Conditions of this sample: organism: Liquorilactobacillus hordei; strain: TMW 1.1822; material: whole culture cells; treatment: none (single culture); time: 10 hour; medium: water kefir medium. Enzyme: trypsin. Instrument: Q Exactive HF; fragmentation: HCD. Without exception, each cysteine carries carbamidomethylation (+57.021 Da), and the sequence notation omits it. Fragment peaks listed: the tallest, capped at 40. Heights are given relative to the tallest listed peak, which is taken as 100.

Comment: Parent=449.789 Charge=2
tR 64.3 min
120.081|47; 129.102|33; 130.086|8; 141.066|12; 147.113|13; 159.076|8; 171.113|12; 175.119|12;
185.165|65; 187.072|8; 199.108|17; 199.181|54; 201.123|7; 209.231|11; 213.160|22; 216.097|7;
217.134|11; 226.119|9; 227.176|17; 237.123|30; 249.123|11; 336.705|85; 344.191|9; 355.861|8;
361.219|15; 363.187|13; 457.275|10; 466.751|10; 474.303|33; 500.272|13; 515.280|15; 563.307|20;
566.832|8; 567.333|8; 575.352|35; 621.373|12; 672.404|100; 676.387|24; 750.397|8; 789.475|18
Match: ILPTIVSR (98%)
Modified residues: none
Monoisotopic mass: 897.5648 Da
Share of listed intensity explained: 57%
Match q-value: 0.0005
Peak annotations:
672.40 y6
336.71 y6 2+
185.17 IV-CO internal
199.18 a2
575.35 y5
474.30 y4
213.16 IV internal
199.11 PT internal
227.18 b2
361.22 y3
171.11 PT-CO internal
175.12 y1
457.28 y4-NH3
344.19 y3-NH3